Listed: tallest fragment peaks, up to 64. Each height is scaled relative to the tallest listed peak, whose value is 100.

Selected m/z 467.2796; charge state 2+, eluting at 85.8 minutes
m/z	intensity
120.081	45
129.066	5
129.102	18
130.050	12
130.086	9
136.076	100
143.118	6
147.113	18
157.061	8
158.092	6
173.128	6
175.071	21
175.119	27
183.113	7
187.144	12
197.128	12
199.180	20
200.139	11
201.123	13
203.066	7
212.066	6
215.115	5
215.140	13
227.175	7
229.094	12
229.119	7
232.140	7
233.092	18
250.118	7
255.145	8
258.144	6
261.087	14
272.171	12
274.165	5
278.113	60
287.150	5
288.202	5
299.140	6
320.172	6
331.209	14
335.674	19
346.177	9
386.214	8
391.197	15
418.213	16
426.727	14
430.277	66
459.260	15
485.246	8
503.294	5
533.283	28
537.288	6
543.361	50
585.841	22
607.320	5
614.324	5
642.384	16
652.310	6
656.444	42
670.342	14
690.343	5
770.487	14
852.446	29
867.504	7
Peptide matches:
- YNLIVVGR, confident, 99%
Modified residues: none; Elemental formula: C43H72N12O11; Monoisotopic mass: 932.5444 Da; Precursor mass error: +0.3 ppm; Explained intensity: 45%; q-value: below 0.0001; Protein: DNA damage-binding protein 2 (DDB2, Q92466); Location: 348-355; Measured neutral mass: 932.545 Da
Peaks accounted for: 136.076 = immonium Y | 158.092 = y1-NH3 | 175.119 = y1 | 199.180 = int LI-CO | 215.115 = y2-NH3 | 227.175 = int LI | 232.140 = y2 | 250.118 = a2 | 261.087 = b2-NH3 | 278.113 = b2 | 331.209 = y3 | 391.197 = b3 | 430.277 = y4 | 543.361 = y5 | 656.444 = y6 | 770.487 = y7

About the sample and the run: The analysed material came from Homo sapiens. The sample: strain: SUM159; material: cancer cells; resistance: MZ1-resistant; extract: total proteome. Proteins were cut into peptides with trypsin. The experiment used HCD for fragmentation.